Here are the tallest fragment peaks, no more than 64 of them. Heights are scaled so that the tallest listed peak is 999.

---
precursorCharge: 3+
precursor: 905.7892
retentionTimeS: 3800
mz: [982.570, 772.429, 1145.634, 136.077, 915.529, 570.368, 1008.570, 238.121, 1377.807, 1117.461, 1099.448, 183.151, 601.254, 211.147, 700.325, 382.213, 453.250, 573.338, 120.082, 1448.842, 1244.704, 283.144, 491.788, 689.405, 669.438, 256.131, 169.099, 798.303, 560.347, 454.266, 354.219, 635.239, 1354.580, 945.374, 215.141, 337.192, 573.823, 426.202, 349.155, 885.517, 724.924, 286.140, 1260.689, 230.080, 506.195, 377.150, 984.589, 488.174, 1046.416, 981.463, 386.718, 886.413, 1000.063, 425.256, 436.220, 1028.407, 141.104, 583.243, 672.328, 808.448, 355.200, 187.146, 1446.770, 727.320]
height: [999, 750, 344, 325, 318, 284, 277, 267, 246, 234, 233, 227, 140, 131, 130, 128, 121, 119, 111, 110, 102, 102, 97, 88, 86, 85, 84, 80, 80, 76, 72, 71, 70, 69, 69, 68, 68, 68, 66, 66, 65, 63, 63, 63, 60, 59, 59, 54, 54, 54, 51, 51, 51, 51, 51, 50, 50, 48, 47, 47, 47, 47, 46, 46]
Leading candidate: DGGFEEYFTAPASVVYPIPDNVSLK
Assignment confidence: 0.99
Precursor mass error: +12.6 ppm
Bonds covered: 14 of 24
Source protein: Zinc-dependent alcohol dehydrogenase family protein (KII88_01880, A0AB35FY11)
Location: 116-140
Protein's organism: Leuconostoc gelidum
Annotation: y5 560.347, y7 772.429, y7++ 386.718, y8 885.517, y9 982.570, y9++ 491.788, y10 1145.634, y11 1244.704, b3 230.080, b4 377.150, b5 506.195, b6 635.239, b7 798.303, b8 945.374, b9 1046.416, b10 1117.461, y4-NH3++ 215.141, b9-H2O 1028.407, b10-H2O 1099.448, b13-H2O 1354.580, a4 349.155, int(AP-CO) 141.104, int(AP) 169.099, int(PI-CO) 183.151, int(PI) 211.147, int(PAS-H2O) 238.121, int(PAS) 256.131, int(PASV) 355.200, int(PDNV) 426.202, Imm-F 120.082, Imm-Y 136.077
Likely co-fragmented peptide: ADEDGLVWPANVAPFDVHIVPVNIK (3+), giving y5 570.368, b6 601.254, y6 669.438, b7 700.325, y12 1377.807, y13 1448.842

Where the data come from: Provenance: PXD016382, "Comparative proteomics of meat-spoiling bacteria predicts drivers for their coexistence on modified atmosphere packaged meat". Sample conditions: material: bacterial cells; medium: meat simulation medium; time: exponential growth phase. The protease used was trypsin. Spectra were recorded on Q Exactive HF-X using HCD fragmentation.